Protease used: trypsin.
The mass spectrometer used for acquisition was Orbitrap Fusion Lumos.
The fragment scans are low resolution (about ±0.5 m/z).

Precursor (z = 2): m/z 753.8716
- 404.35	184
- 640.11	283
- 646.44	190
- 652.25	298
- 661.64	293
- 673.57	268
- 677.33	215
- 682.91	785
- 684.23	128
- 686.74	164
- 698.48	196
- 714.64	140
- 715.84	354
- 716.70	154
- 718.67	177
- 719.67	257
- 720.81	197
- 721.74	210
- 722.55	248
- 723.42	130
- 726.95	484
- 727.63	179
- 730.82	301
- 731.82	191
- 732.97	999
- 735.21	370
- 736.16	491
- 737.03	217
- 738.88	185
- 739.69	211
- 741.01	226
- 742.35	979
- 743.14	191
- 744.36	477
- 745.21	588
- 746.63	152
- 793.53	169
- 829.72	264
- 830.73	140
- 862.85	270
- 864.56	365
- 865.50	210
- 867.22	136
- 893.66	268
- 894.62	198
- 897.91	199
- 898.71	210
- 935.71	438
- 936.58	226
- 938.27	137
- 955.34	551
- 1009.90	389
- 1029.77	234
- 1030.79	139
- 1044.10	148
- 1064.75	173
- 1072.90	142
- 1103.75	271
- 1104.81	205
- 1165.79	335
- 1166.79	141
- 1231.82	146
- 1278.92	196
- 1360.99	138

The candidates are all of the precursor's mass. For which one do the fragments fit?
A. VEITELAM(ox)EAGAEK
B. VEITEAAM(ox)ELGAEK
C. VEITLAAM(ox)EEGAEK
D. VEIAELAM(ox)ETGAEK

Answer: B

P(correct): 99%
Peak identities: y4 = 404.35, y6 = 646.44, y7 = 793.53, y8 = 864.56, y9 = 935.71, y10 = 1064.75, y11 = 1165.79, y12 = 1278.92, y12++ = 640.11, b7 = 714.64, b10 = 1103.75, b12 = 1231.82, b13 = 1360.99, prec-H2O++ = 745.21, y8 M+1 = 865.50, y9 M+1 = 936.58, b10 M+1 = 1104.81, y11 M+1 = 1166.79